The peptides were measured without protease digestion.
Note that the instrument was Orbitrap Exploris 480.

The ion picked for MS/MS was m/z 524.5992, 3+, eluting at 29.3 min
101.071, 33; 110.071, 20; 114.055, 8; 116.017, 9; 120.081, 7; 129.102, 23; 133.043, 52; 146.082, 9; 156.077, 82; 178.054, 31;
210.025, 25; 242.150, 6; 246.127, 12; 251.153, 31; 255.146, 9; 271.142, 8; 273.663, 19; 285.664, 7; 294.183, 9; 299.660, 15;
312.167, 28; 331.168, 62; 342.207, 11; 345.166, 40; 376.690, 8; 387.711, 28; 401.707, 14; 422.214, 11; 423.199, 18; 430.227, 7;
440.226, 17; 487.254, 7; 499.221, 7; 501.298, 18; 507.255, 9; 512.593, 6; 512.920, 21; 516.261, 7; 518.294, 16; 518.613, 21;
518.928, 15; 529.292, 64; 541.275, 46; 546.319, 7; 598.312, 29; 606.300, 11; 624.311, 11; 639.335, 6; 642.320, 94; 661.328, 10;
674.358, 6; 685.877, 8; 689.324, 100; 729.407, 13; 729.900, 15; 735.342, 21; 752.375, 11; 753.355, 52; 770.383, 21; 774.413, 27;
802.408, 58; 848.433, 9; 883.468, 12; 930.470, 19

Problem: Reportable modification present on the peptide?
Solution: Yes: carbamidomethylation on C3 and carbamidomethylation on C5.

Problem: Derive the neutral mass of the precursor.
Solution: First m/z − 1.00728, then × 3: 1570.776 Da.

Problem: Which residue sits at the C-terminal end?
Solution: H (histidine).

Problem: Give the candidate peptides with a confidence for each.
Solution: LRC[Carbamidomethyl]VC[Carbamidomethyl]LQTTQGVH (almost certain)

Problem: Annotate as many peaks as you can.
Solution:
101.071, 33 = immonium Q; 110.071, 20 = immonium H; 114.055, 8 = unknown; 116.017, 9 = unknown; 120.081, 7 = unknown; 129.102, 23 = unknown; 133.043, 52 = immonium C(cam); 146.082, 9 = unknown; 156.077, 82 = y1; 178.054, 31 = unknown;
210.025, 25 = unknown; 242.150, 6 = internal LQ; 246.127, 12 = unknown; 251.153, 31 = unknown; 255.146, 9 = y2; 271.142, 8 = y5++; 273.663, 19 = unknown; 285.664, 7 = unknown; 294.183, 9 = unknown; 299.660, 15 = unknown;
312.167, 28 = y3; 331.168, 62 = unknown; 342.207, 11 = unknown; 345.166, 40 = b5++; 376.690, 8 = y7-H2O++; 387.711, 28 = unknown; 401.707, 14 = b6++; 422.214, 11 = y4-H2O; 423.199, 18 = y4-NH3; 430.227, 7 = b3;
440.226, 17 = y4; 487.254, 7 = unknown; 499.221, 7 = unknown; 501.298, 18 = a4; 507.255, 9 = b8-H2O++; 512.593, 6 = unknown; 512.920, 21 = unknown; 516.261, 7 = b8++; 518.294, 16 = unknown; 518.613, 21 = unknown;
518.928, 15 = parent-NH3+++; 529.292, 64 = b4; 541.275, 46 = y5; 546.319, 7 = unknown; 598.312, 29 = unknown; 606.300, 11 = unknown; 624.311, 11 = y6-H2O; 639.335, 6 = unknown; 642.320, 94 = y6; 661.328, 10 = a5;
674.358, 6 = unknown; 685.877, 8 = unknown; 689.324, 100 = b5; 729.407, 13 = unknown; 729.900, 15 = unknown; 735.342, 21 = unknown; 752.375, 11 = y7-H2O; 753.355, 52 = y7-NH3; 770.383, 21 = y7; 774.413, 27 = a6;
802.408, 58 = b6; 848.433, 9 = unknown; 883.468, 12 = y8; 930.470, 19 = b7

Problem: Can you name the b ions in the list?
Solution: b3, b4, b5, b6, b7 and b8.

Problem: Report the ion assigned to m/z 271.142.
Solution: The ion y5++ gives the peak at m/z 271.142; it corresponds to the last 5 residues (TQGVH), charge 2+.

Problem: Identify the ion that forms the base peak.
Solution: The peak at m/z 689.324 belongs to b5, i.e. the first 5 residues (LRCVC), charge 1+.

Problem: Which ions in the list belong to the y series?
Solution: y1, y2, y3, y4, y5, y6, y7 and y8.